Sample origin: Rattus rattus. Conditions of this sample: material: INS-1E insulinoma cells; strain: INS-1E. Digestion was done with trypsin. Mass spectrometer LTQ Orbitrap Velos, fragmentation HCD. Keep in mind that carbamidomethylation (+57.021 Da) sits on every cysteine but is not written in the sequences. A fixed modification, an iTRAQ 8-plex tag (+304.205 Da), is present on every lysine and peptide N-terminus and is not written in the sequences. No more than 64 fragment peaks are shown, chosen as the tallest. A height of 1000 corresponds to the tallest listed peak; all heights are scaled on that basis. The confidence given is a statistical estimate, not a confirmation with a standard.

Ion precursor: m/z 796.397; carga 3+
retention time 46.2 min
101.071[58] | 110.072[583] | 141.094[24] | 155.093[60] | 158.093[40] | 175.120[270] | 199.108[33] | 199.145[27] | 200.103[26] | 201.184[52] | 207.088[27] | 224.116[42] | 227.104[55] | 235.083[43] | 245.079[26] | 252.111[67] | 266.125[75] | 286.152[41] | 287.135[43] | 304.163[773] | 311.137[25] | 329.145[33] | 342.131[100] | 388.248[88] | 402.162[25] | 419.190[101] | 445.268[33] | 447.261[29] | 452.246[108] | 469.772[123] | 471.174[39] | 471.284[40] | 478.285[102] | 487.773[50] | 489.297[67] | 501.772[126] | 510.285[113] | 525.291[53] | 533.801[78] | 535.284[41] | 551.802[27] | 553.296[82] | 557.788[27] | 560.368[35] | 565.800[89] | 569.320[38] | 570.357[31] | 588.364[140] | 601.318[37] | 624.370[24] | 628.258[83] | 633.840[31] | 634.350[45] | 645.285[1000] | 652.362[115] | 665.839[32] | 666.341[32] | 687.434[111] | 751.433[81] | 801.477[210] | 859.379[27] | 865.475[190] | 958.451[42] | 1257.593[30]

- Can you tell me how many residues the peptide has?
  Its length is 18 residues.

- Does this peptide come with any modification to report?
  Yes (oxidation on M1).

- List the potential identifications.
  M(ox)TVVNHQAEVVVDPEDER 99%

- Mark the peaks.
  101.07 is Q immonium | 110.07 is H immonium | 158.09 is y1-NH3 | 175.12 is y1 | 199.11 is internal PE-CO | 199.15 is internal VV | 200.10 is internal QA | 224.12 is internal NH-CO | 227.10 is internal PE | 245.08 is internal ED | 252.11 is internal NH | 266.13 is internal HQ | 286.15 is y2-H2O | 287.14 is y2-NH3 | 304.16 is y2 | 311.14 is internal QAE-H2O | 329.15 is internal QAE | 342.13 is internal DPE | 402.16 is y3-NH3 | 419.19 is y3 | 452.25 is b1 | 471.17 is internal PEDE | 489.30 is b2-CH4SO | 501.77 is b6++ | 535.28 is b2-H2O | 553.30 is b2 | 565.80 is b7++ | 588.36 is b3-CH4SO | 601.32 is b8++ | 624.37 is a3 | 628.26 is y5-NH3 | 634.35 is b3-H2O | 645.29 is y5 | 652.36 is b3 | 665.84 is b9++ | 666.34 is b9++ isotope | 687.43 is b4-CH4SO | 751.43 is b4 | 801.48 is b5-CH4SO | 859.38 is y7 | 865.48 is b5 | 958.45 is y8 | 1257.59 is y11

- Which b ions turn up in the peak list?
  b1, b2, b3, b4, b5, b6, b7, b8 and b9.